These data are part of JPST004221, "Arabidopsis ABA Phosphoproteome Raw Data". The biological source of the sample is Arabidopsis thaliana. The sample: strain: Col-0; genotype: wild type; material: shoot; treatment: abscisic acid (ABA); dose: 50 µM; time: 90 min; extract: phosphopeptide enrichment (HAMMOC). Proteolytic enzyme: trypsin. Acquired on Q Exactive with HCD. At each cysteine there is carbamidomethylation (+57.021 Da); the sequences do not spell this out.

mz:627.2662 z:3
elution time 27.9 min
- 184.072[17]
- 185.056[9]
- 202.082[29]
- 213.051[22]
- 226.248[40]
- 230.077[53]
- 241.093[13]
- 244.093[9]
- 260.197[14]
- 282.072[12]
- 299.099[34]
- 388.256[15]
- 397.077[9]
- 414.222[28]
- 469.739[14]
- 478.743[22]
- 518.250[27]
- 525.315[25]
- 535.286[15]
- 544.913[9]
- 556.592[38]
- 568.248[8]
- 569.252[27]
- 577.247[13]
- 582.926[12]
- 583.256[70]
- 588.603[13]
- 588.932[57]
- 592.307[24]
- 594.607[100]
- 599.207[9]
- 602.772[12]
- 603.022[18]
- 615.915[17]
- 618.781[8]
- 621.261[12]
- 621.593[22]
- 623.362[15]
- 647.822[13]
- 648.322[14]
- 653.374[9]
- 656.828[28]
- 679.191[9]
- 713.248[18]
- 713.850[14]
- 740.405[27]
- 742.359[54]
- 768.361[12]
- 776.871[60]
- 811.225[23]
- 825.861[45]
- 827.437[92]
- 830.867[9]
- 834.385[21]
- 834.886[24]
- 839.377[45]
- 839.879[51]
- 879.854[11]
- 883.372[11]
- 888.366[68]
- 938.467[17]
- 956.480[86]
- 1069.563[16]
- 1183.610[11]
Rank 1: NDS[+79.9663]GNENIESSQHQLK
Estimated probability: 99%
Calculated mass: 1878.7745 Da | Precursor error: +1.2 ppm | Explained intensity: 62% | Neutral mass: 1878.777 Da | Order taken from the database: L15-K16
Peak labels:
y2	260.197
y3	388.256
y4	525.315
y5	653.374
y6	740.405
y7	827.437
y7 2+	414.222
y8	956.480
y8 2+	478.743
y9	1069.563
y9 2+	535.286
y10	1183.610
y10 2+	592.307
y11 2+	656.828
y12 2+	713.850
y13 2+	742.359
y14 2+	825.861
y15 2+	883.372
b2	230.077
b3	397.077
b7	811.225
y8-H2O	938.467
y8-H2O 2+	469.739
y11-H2O 2+	647.822
y11-NH3 2+	648.322
y14-H3PO4 2+	776.871
y15-H3PO4 2+	834.385
b2-NH3	213.051
b3-H3PO4	299.099
b6-H3PO4	599.207
b7-H3PO4	713.248
a2	202.082
p-H3PO4 3+	594.607
p-H2O 3+	621.261
p-NH3 3+	621.593
internal NE	244.093
y15-H3PO4 2+ M+1	834.886